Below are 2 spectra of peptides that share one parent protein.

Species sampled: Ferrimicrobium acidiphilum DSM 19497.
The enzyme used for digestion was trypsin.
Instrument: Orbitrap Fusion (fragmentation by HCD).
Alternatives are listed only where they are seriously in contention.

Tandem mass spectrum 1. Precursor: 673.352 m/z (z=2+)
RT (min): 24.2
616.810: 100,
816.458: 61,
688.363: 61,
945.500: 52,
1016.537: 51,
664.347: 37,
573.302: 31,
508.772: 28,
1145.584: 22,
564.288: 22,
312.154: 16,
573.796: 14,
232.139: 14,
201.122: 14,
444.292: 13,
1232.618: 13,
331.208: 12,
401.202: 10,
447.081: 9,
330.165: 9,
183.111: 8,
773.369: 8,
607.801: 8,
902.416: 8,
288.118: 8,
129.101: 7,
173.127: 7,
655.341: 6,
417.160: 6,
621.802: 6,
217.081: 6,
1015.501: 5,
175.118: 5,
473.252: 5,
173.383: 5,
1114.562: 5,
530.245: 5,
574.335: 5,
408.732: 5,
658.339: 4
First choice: LSEAEKDEIVGR, 99%
Matched peaks: {"y1": 175.12, "y2": 232.14, "y3": 331.21, "y4": 444.29, "y6": 688.36, "y7": 816.46, "y7++": 408.73, "y8": 945.50, "y8++": 473.25, "y9": 1016.54, "y9++": 508.77, "y10": 1145.58, "y11": 1232.62, "y11++": 616.81, "b2": 201.12, "b3": 330.17, "b4": 401.20, "b5": 530.25, "b6": 658.34, "b7": 773.37, "b8": 902.42, "b9": 1015.50, "b10": 1114.56, "y10-H2O++": 564.29, "y11-H2O++": 607.80, "b2-H2O": 183.11, "b3-H2O": 312.15, "a2": 173.13, "precursor-H2O++": 664.35, "int(SE)": 217.08, "int(SEA)": 288.12, "int(SEAE)": 417.16}

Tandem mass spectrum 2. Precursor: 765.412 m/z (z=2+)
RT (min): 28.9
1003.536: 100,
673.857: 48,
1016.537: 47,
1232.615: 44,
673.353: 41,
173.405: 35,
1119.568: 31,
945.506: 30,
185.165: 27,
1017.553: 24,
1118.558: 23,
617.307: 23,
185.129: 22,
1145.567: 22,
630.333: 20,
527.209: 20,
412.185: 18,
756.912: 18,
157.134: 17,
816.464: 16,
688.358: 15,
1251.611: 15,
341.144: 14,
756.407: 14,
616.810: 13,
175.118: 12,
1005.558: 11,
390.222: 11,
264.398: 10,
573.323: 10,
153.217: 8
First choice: ALLSEAEKDEIVGR, 99%
Matched peaks: {"y1": 175.12, "y6": 688.36, "y7": 816.46, "y8": 945.51, "y9": 1016.54, "y10": 1145.57, "y11": 1232.62, "y11++": 616.81, "y12++": 673.35, "b2": 185.13, "a2": 157.13, "precursor-H2O++": 756.41, "precursor-NH3++": 756.91, "y12++ iso1": 673.86}

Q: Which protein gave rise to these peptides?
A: Integration host factor-like helix-two turn-helix domain-containing protein (FEAC_19520, A0A0D8FVS0).

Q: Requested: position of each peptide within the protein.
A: ALLSEAEKDEIVGR (42-55), LSEAEKDEIVGR (44-55).

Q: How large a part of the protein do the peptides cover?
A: 14 of 106 residues covered (13%).